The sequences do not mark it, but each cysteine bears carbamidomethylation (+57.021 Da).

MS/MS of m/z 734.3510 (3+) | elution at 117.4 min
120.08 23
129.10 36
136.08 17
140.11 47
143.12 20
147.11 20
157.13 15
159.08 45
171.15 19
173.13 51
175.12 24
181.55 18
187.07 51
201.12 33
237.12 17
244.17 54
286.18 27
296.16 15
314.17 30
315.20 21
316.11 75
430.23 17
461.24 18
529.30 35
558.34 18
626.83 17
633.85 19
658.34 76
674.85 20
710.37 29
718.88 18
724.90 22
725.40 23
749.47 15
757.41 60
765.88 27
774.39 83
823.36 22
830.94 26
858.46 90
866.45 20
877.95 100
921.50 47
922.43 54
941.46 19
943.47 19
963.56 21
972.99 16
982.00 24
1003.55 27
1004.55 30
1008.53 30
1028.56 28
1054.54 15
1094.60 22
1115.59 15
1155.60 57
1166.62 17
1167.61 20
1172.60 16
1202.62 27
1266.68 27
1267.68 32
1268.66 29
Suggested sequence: DAEMPATEK[+56.0262]DLAEDAPWKK [speculative]
Neutral mass: 2200.031 Da
Peak labels: y1-H2O (129.10); y1 (147.11); a2 (159.08); b2 (187.07); b3 (316.11); y4 (558.34); y15++ (877.95); y16++ (943.47); y10 (1172.60)

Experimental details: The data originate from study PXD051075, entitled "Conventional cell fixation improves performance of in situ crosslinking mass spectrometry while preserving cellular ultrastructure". Species listed for the study: Escherichia coli and Homo sapiens. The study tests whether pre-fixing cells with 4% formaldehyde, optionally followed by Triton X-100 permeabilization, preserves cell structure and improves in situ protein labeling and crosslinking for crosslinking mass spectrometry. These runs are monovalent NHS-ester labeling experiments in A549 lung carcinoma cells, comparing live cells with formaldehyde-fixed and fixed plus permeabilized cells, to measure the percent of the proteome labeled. The sample: strain: A549; material: cells; treatment: 4% formaldehyde fixation; dose: 1 mM labeling reagent; time: 30 min labeling; medium: Ham's F-12K with 10% FBS. Digested with trypsin. The mass spectrometer used was Orbitrap Eclipse, with HCD as the fragmentation method.